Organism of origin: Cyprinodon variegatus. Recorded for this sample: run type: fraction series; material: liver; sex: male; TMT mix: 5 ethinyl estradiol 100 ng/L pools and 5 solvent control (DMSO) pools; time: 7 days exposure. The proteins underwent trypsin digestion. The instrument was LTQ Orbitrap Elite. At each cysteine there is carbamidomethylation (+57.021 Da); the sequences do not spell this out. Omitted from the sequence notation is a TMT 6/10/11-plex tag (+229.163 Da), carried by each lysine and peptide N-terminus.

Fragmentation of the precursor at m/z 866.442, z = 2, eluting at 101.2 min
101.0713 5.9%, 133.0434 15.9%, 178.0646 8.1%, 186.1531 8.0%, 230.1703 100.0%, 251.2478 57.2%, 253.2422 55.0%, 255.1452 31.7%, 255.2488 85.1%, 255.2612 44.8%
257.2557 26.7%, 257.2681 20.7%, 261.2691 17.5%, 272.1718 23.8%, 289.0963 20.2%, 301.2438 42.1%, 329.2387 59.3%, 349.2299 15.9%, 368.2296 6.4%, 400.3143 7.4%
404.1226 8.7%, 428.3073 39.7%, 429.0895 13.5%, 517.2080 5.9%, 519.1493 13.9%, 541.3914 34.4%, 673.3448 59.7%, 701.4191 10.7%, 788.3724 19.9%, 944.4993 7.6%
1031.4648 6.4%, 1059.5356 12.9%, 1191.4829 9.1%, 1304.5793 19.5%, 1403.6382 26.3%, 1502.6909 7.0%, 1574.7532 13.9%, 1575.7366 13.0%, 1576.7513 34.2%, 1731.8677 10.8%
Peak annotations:
272.1718 → y2
673.3448 → y5
788.3724 → y6
1031.4648 → y8
1191.4829 → y9
1304.5793 → y10
1403.6382 → y11
329.2387 → b1
428.3073 → b2
541.3914 → b3
701.4191 → b4
944.4993 → b6
1059.5356 → b7
255.1452 → y2-NH3
368.2296 → y3-NH3
301.2438 → a1
400.3143 → a2
1731.8677 → p
289.0963 → internal-CQ
404.1226 → internal-CQD
517.2080 → internal-LCQD
519.1493 → internal-CQDD
101.0713 → imm. Q
133.0434 → imm. C(cam)
230.1703 → cleaved tag
Ranking:
1) VVLCQDDCQLPR (firm, 99%)
Modified residues: only the fixed ones
Elemental formula: C69[13C]4H123N20[15N]O23S2
Theoretical neutral mass: 1730.8647 Da
Matched intensity: 59%
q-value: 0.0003
From protein: 5-oxoprolinase, ATP-hydrolysing (A0A3Q2DXQ3)
Taxon: Cyprinodon variegatus
Precursor neutral mass: 1730.869 Da
Order not shown by the fragments: Q5-D6, C8-L10, P11-R12